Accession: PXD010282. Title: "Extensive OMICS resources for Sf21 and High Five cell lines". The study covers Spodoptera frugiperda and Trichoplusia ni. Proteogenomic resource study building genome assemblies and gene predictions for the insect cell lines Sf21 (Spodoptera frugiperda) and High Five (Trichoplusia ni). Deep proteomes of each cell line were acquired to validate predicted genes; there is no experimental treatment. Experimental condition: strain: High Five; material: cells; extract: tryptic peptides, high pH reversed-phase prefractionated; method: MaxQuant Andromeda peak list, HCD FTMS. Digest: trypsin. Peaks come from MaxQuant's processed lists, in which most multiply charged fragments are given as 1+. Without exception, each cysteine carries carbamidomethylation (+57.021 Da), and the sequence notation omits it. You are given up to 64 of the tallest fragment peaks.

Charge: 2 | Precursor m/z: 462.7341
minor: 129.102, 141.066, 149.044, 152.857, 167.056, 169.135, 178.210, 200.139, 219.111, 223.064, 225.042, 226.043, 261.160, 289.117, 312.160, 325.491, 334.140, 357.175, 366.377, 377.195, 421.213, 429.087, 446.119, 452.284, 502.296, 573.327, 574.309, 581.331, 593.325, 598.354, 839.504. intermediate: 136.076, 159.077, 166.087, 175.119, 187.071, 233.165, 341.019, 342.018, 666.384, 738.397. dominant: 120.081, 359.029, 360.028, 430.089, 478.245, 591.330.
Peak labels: [(120.081, "imm. F"), (159.077, "a2"), (175.119, "y1"), (187.071, "b2"), (334.140, "b3"), (377.195, "y3"), (478.245, "y4"), (591.330, "y5"), (738.397, "y6")]
Putative peptide: DAFLTMAR
Certainty: high
Chemical formula: C40H65N11O12S
Calculated monoisotopic mass: 923.4535 Da
Matched intensity: 36%
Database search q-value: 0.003
Precursor neutral mass: 923.454 Da
Order not fixed by the main ion series: D1-A2, M6-A7